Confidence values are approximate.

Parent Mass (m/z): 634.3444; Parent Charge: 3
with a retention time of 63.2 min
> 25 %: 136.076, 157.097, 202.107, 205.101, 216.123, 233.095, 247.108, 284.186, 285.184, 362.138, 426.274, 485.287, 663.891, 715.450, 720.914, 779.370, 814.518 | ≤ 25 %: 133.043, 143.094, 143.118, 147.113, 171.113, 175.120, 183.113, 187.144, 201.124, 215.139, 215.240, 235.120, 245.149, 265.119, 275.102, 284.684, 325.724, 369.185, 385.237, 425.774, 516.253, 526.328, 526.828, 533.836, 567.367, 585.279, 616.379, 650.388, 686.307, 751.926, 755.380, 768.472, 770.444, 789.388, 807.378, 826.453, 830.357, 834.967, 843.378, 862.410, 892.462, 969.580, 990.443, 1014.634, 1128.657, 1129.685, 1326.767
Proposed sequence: TMEVNPTNSIVVALREK (99%)
PTMs: none
Molecular formula: C81H141N23O27S
Calculated mass: 1900.0088 Da
Backbone bonds with an ion: 9 of 16
From protein: Heat shock protein 90 (HSP2, D7FJU9)
What each peak is:
y1: 147.113
a2: 205.101
b2: 233.095
b3: 362.138
y5: 616.379
y12^2: 663.891
y6: 715.450
y13^2: 720.914
y14^2: 770.444
y7: 814.518
y15-NH3^2: 826.453
y15^2: 834.967
y9: 1014.634
y12: 1326.767

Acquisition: The specimen is from Ectocarpus siliculosus. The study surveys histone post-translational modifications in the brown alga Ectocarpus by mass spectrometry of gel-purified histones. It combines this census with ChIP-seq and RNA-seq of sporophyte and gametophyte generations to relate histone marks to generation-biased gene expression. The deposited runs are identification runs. Recorded for this sample: strain: Ec32; material: histones from isolated nuclei; extract: acid-extracted histones, SDS-PAGE gel band, protease digest. Digestion: trypsin. Acquired on Q Exactive HF-X with HCD.